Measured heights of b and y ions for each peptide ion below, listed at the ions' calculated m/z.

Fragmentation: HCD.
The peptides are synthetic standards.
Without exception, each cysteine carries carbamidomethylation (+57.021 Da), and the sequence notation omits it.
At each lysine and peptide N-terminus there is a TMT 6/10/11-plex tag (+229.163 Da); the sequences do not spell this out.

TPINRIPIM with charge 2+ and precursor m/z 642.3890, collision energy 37
#1 263.142 (I=0.03) y(2)
#2 331.218 (I=0.36) b(1)
#3 360.195 (I=0.13) y(3)
#4 406.253 (I=0.45) b(5)^2
#5 462.795 (I=0.06) b(6)^2
#6 473.279 (I=0.03) y(4)
#7 477.284 (I=0.02) y(8)^2
#8 511.321 (I=0.10) b(7)^2
#9 541.355 (I=0.17) b(3)
#10 567.863 (I=0.11) b(8)^2
#11 629.380 (I=0.04) y(5)
#12 655.398 (I=0.06) b(4)
#13 743.423 (I=0.06) y(6)
#14 811.499 (I=0.03) b(5)
#15 856.507 (I=0.04) y(7)
#16 924.583 (I=0.03) b(6)
#17 953.560 (I=1.00) y(8)

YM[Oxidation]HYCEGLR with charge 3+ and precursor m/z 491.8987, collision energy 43
#1 175.119 (I=0.55) y(1)
#2 288.203 (I=0.03) y(2)
#3 317.652 (I=0.02) y(5)^2
#4 339.168 (I=0.08) b(3)^2
#5 345.224 (I=0.55) y(3)
#6 393.234 (I=1.00) b(1)
#7 467.714 (I=0.08) y(7)^2
#8 474.267 (I=0.35) y(4)
#9 500.715 (I=0.03) b(5)^2
#10 540.269 (I=0.32) b(2)
#11 634.298 (I=0.75) y(5)
#12 677.328 (I=0.08) b(3)
#13 797.361 (I=0.47) y(6)
#14 934.420 (I=0.03) y(7)

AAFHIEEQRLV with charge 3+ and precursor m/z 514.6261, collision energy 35
#1 301.207 (I=0.01) b(1)
#2 328.690 (I=0.02) b(4)^2
#3 385.232 (I=0.06) b(5)^2
#4 449.753 (I=0.03) b(6)^2
#5 515.330 (I=1.00) y(4)
#6 519.313 (I=0.03) b(3)
#7 578.303 (I=0.01) b(8)^2
#8 644.373 (I=0.09) y(5)
#9 656.372 (I=0.01) b(4)
#10 773.415 (I=0.19) y(6)

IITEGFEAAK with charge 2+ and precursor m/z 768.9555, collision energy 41
#1 343.254 (I=1.00) b(1)
#2 376.276 (I=0.46) y(1)
#3 447.313 (I=0.30) y(2)
#4 456.338 (I=0.46) b(2)
#5 518.350 (I=0.37) y(3)
#6 557.386 (I=0.21) b(3)
#7 647.393 (I=0.15) y(4)
#8 686.429 (I=0.20) b(4)
#9 743.450 (I=0.18) b(5)
#10 794.461 (I=0.07) y(5)
#11 851.482 (I=0.24) y(6)
#12 890.518 (I=0.12) b(6)
#13 980.525 (I=0.11) y(7)
#14 1019.561 (I=0.20) b(7)
#15 1081.573 (I=0.19) y(8)
#16 1090.598 (I=0.12) b(8)
#17 1161.635 (I=0.05) b(9)
#18 1194.657 (I=0.16) y(9)

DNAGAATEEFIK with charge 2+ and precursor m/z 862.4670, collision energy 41
#1 345.197 (I=0.70) b(1)
#2 376.276 (I=1.00) y(1)
#3 459.240 (I=0.54) b(2)
#4 489.360 (I=0.37) y(2)
#5 530.277 (I=0.38) b(3)
#6 587.299 (I=0.53) b(4)
#7 636.428 (I=0.33) y(3)
#8 658.336 (I=0.68) b(5)
#9 729.373 (I=0.44) b(6)
#10 765.471 (I=0.18) y(4)
#11 830.421 (I=0.60) b(7)
#12 894.513 (I=0.12) y(5)
#13 959.463 (I=0.32) b(8)
#14 995.561 (I=0.12) y(6)
#15 1066.598 (I=0.12) y(7)
#16 1088.506 (I=0.51) b(9)
#17 1137.635 (I=0.02) y(8)
#18 1194.657 (I=0.12) y(9)
#19 1235.574 (I=0.26) b(10)
#20 1265.694 (I=0.03) y(10)
#21 1348.658 (I=0.08) b(11)
#22 1379.737 (I=0.07) y(11)

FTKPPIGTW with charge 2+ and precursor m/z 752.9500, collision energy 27
#1 205.097 (I=0.08) y(1)
#2 306.145 (I=0.03) y(2)
#3 377.239 (I=0.13) b(1)
#4 466.802 (I=0.04) b(4)^2
#5 478.286 (I=0.05) b(2)
#6 571.871 (I=0.61) b(6)^2
#7 573.303 (I=0.03) y(5)
#8 600.381 (I=0.21) b(7)^2
#9 650.905 (I=1.00) b(8)^2
#10 670.356 (I=0.61) y(6)
#11 835.544 (I=0.39) b(3)
#12 1027.614 (I=0.05) y(7)
#13 1128.661 (I=0.09) y(8)
#14 1142.734 (I=0.02) b(6)
#15 1199.755 (I=0.02) b(7)
#16 1300.803 (I=0.03) b(8)

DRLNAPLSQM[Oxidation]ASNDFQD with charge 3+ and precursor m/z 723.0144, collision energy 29
#1 134.045 (I=0.04) y(1)
#2 262.103 (I=0.17) y(2)
#3 345.197 (I=0.12) b(1)
#4 400.235 (I=0.04) b(5)^2
#5 505.303 (I=0.25) b(7)^2
#6 548.819 (I=0.12) b(8)^2
#7 612.849 (I=0.42) b(9)^2
#8 686.366 (I=0.54) b(10)^2
#9 721.885 (I=0.38) b(11)^2
#10 765.401 (I=0.21) b(12)^2
#11 799.462 (I=0.04) b(5)
#12 822.422 (I=0.17) b(13)^2
#13 879.936 (I=1.00) b(14)^2
#14 953.470 (I=0.25) b(15)^2